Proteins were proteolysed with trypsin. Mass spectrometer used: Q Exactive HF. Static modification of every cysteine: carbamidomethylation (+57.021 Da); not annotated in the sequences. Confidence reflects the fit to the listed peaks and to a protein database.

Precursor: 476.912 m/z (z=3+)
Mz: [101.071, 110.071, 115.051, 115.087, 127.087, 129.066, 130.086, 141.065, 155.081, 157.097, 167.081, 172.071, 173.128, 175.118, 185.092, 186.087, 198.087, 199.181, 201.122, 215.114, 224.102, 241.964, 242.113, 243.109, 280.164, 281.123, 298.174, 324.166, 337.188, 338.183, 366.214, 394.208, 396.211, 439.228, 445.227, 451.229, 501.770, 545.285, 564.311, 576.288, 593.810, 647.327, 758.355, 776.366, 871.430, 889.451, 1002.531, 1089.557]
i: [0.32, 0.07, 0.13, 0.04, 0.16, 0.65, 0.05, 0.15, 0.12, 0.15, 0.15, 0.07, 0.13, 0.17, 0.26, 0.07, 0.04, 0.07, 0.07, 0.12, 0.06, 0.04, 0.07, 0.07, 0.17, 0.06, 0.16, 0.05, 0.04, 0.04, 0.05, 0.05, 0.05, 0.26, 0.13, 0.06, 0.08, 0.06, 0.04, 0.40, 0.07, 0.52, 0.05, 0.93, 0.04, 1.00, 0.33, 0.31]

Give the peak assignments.
175.118 [y1], 338.183 [y2], 439.228 [y3], 576.288 [y4], 647.327 [y5], 324.166 [y5(2+)], 776.366 [y6], 889.451 [y7], 445.227 [y7(2+)], 1002.531 [y8], 501.770 [y8(2+)], 1089.557 [y9], 545.285 [y9(2+)], 593.810 [y10(2+)], 129.066 [b2], 186.087 [b3], 243.109 [b4], 758.355 [y6-H2O], 871.430 [y7-H2O], 101.071 [a2], 215.114 [a4], 115.051 [int. GG], 127.087 [int. GP-CO], 155.081 [int. GP], 157.097 [int. PS-CO], 167.081 [int. PS-H2O], 172.071 [int. GGG], 173.128 [int. SL-CO], 185.092 [int. PS], 201.122 [int. SL], 224.102 [int. GPS-H2O], 242.113 [int. GPS], 280.164 [int. PSL-H2O], 298.174 [int. PSL], 451.229 [int. IEAH], 110.071 [H immonium]

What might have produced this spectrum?
AGGGPSLIEAHTYR [99%]

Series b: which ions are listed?
b2, b3 and b4.

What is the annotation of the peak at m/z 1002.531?
The ion y8 gives the peak at m/z 1002.531; it corresponds to the last 8 residues (LIEAHTYR), charge 1+.

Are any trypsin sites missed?
No site was missed.

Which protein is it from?
2-oxoisovalerate dehydrogenase subunit alpha (PWF71_05135, A0AAJ5VD54, Microbacterium maritypicum), residues 244 to 257 (shared; other genes: 3).